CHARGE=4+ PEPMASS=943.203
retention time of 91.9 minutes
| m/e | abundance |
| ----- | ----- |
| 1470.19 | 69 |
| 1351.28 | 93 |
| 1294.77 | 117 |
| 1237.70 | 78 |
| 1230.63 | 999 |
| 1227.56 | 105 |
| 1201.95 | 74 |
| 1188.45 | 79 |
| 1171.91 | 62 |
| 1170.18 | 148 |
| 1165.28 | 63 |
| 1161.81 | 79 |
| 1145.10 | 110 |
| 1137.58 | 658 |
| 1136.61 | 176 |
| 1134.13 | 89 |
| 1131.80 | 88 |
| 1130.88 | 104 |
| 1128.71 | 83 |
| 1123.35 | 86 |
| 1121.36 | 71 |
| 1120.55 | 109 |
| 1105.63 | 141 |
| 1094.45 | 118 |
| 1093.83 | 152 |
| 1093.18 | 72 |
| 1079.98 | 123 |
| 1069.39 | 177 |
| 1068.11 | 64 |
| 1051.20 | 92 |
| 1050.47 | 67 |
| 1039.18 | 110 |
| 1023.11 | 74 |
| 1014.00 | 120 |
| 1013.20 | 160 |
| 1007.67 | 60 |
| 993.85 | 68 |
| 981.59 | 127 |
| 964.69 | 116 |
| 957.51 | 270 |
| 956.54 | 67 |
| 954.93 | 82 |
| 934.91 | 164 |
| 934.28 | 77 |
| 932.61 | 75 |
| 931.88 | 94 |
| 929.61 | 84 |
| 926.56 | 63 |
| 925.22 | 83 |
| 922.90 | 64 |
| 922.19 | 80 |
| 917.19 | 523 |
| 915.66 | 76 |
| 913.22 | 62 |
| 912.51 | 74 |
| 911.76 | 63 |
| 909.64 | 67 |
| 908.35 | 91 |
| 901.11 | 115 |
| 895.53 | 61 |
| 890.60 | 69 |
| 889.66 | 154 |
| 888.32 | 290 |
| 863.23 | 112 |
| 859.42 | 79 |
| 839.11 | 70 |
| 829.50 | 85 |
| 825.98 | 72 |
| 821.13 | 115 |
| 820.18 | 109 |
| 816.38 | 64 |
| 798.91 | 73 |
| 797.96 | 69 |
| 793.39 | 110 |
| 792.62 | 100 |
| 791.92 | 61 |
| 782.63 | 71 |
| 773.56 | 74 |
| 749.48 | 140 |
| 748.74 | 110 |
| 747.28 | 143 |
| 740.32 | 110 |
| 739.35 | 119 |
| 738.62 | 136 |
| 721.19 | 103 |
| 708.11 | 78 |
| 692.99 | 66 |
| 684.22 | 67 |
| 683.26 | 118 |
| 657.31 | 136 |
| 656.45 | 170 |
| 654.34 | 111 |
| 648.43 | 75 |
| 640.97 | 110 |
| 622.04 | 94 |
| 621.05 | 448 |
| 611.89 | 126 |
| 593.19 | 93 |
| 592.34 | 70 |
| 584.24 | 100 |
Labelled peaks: 584.24 [b4] | 621.05 [b10(2+)] | 908.35 [y15(2+)] | 929.61 [b15(2+)] | 1093.83 [y18(2+)] | 1165.28 [b19(2+)] | 1351.28 [y23(2+)]
Likeliest peptide: [+229.1629]-AILGVQEENGAWSC[+57.0215]LPLTC[+57.0215]DHNAWNEAELSR
Match probability: 90%
Could also be: none
PTMs: a TMT 6/10/11-plex tag on the N-terminus, carbamidomethylation on C14 and carbamidomethylation on C19 | Elemental formula: C159[13C]4H250N45[15N]O53S2 | Monoisotopic mass: 3768.7827 Da | Explained intensity: 8% | Bonds covered: 7 of 30 | Protein: [Pyruvate dehydrogenase [acetyl-transferring]]-phosphatase 2, mitochondrial (Pdp2, Q504M2) | Position in protein: 292-322 | Protein's organism: Mus musculus | Order not fixed by the main ion series: A1-G4, V5-E8, N9-G10, A11-S13, C14-L15, L17-C19, D20-R31

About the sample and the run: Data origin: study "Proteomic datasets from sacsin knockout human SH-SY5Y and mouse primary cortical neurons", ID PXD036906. Sample: Mus musculus. Cleaved with trypsin. Ions fragmented via CID. Expect fragment mass errors of up to 0.5 m/z.